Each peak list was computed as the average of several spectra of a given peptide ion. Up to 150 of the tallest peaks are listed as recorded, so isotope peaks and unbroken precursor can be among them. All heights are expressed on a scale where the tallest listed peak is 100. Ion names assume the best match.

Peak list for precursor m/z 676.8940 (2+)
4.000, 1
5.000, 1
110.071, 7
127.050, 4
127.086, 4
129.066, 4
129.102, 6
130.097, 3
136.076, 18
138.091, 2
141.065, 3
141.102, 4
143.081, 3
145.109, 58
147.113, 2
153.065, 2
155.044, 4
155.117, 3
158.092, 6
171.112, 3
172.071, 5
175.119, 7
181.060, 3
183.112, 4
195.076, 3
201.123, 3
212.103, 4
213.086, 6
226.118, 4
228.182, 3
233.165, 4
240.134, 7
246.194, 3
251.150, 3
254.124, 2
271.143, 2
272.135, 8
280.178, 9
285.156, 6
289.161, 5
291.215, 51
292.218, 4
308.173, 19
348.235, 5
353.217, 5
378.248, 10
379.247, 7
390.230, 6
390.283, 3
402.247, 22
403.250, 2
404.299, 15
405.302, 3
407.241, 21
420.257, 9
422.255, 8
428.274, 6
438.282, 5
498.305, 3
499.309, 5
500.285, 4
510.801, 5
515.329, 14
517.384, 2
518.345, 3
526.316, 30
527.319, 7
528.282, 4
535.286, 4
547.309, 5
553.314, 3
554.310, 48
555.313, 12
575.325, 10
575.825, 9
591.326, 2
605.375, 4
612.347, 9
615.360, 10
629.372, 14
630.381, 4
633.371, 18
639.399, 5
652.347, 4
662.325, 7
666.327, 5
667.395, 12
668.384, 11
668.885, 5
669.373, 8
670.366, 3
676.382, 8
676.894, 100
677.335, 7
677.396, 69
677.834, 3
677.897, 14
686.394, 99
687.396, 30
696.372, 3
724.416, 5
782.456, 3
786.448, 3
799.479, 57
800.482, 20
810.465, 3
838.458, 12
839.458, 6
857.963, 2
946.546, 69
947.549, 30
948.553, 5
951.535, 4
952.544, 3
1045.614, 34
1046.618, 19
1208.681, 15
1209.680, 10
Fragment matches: immonium Y (136.076), intact tag (145.109), y1-NH3 (158.092), internal-LG (171.112), internal-GN (172.071), y1 (175.119), y2-NH3 (272.135), a1 (280.178), internal-LGN (285.156), y2 (289.161), b1 (308.173), y3 (402.247), y3 isotope (403.250), b2 (407.241), y4-NH3 (498.305), y4 (515.329), a3 (526.316), a3 isotope (527.319), b3 (554.310), b3 isotope (555.313), y5-NH3 (612.347), y5 (629.372), y5 isotope (630.381), a4 (639.399), b4 (667.395), precursor-NH3++ (668.384), precursor-NH3++ isotope (668.885), y6-NH3 (669.373), y6-NH3 isotope (670.366), precursor++ (676.894), precursor++ isotope (677.396), precursor++ 2nd isotope (677.897), y6 (686.394), y6 isotope (687.396), b5 (724.416), y7-NH3 (782.456), y7 (799.479), y7 isotope (800.482), a6 (810.465), b6 (838.458), b6 isotope (839.458), y8 (946.546), y8 isotope (947.549), y8 2nd isotope (948.553), b7 (951.535), b7 isotope (952.544), y9 (1045.614), y9 isotope (1046.618)
Sequence: [+144.1021]-YVFLGNLINR
Confidence in the match: 0.99
PTMs: an iTRAQ 4-plex tag on the N-terminus
Formula: C61[13C]3H101N16[15N]O15
Intensity explained: 71%
Backbone bonds with an ion: 9 of 9
Residues the ladder does not order: none

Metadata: In terms of species, the sample is from Plasmodium falciparum. Method used for fragmentation: HCD.